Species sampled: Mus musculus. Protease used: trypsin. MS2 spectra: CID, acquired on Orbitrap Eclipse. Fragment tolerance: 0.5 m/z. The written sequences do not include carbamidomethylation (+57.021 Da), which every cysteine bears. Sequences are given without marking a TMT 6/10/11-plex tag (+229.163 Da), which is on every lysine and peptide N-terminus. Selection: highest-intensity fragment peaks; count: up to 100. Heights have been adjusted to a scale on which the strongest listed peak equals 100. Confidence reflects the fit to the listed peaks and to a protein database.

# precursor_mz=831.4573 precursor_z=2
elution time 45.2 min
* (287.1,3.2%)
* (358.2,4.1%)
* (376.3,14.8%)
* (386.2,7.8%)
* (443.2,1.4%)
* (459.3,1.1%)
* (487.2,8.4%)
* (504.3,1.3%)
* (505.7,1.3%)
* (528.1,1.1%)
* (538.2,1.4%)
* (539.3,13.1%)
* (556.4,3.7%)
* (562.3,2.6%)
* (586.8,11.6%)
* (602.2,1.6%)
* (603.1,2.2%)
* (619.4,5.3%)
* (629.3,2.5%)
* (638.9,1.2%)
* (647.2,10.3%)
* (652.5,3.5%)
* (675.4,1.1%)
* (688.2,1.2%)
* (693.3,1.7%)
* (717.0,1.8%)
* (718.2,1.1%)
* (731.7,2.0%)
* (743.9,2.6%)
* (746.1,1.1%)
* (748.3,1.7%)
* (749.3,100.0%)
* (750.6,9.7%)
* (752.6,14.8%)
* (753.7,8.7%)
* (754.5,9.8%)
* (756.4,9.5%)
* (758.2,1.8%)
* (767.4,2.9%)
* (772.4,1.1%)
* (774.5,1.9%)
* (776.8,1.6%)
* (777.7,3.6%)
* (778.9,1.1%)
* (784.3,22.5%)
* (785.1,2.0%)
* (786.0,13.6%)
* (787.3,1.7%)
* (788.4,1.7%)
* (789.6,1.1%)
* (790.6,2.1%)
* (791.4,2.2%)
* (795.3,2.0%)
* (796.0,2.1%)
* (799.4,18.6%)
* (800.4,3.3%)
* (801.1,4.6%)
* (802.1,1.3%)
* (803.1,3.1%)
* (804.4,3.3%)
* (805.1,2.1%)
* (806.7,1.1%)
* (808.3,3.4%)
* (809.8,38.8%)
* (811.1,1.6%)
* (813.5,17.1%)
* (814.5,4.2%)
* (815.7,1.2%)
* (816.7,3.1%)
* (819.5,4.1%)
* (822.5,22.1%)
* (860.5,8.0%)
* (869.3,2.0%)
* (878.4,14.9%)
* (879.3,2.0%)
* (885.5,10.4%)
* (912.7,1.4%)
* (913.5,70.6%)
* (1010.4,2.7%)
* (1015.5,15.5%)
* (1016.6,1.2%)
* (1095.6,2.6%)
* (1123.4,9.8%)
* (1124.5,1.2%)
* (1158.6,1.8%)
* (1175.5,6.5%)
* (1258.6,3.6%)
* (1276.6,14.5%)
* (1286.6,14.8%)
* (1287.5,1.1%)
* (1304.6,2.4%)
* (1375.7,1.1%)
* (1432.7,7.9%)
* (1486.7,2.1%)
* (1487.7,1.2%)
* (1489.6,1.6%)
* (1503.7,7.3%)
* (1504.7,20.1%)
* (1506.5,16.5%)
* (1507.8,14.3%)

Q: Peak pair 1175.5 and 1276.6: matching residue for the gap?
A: The residue matching the gap of 101.1 is threonine (T), residue mass 101.0.

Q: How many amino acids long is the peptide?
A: It contains 10 residues.

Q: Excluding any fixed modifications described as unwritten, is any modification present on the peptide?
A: No, none to report.

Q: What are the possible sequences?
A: GVTCHEPLYK - near certain, 99%

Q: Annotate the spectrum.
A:
749.3  y(4)
913.5  b(6)
784.3  b(5)
822.5  parent-H2O++
1015.5  y(6)
878.4  y(5)
1286.6  b(9)
376.3  y(1)
1276.6  y(8)
539.3  y(2)
647.2  b(4)
1123.4  b(8)
756.4  a(5)
487.2  b(3)
860.5  y(5)-H2O
386.2  b(2)
1175.5  y(7)
652.5  y(3)
287.1  b(1)
767.4  b(5)-NH3
1010.4  b(7)
562.3  b(8)++
1095.6  a(8)
629.3  b(4)-H2O
879.3  y(5) 13C
1124.5  b(8) 13C
1016.6  y(6) 13C
1287.5  b(9) 13C

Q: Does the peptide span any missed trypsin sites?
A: No.

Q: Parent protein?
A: Contactin-associated protein 1 (Cntnap1, O54991), residues 574 to 583.

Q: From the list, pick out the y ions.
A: y1, y2, y3, y4, y5, y6, y7 and y8.